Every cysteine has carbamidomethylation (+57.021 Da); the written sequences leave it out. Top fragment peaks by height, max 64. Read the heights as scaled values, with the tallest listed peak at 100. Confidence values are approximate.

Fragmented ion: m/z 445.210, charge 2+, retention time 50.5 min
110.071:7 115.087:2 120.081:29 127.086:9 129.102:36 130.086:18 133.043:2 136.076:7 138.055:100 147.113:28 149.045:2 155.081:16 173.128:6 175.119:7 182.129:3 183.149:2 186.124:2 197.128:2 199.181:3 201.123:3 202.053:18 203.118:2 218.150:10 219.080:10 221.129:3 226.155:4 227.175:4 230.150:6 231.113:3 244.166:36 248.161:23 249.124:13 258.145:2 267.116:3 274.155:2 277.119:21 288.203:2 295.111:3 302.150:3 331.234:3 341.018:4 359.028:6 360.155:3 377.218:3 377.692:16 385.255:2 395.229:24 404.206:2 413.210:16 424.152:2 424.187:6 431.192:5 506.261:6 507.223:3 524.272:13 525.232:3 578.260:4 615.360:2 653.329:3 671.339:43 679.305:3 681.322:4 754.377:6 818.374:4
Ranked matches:
  AM(+15.99)FEFTK - 0.99
Molecular formula: C41H60N8O12S | Calculated monoisotopic mass: 888.4051 Da | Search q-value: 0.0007
Fragment assignments:
120.081  immonium F
129.102  y1-H2O
130.086  y1-NH3
147.113  y1
155.081  b2-CH4SO
219.080  b2
230.150  y2-H2O
248.161  y2
302.150  b3-CH4SO
377.218  y3-H2O
395.229  y3
413.210  precursor-CH4SO++
424.152  internal-M(+15.99)FE
424.187  internal-FEF
431.192  b4-CH4SO
506.261  y4-H2O
524.272  y4
525.232  internal-FEFT
578.260  b5-CH4SO
653.329  y5-H2O
671.339  y5
679.305  b6-CH4SO
754.377  y6-CH4SO
818.374  y6

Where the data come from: Enzyme used for proteolysis: trypsin. Instrument: Orbitrap Exploris 480 (fragmentation by HCD).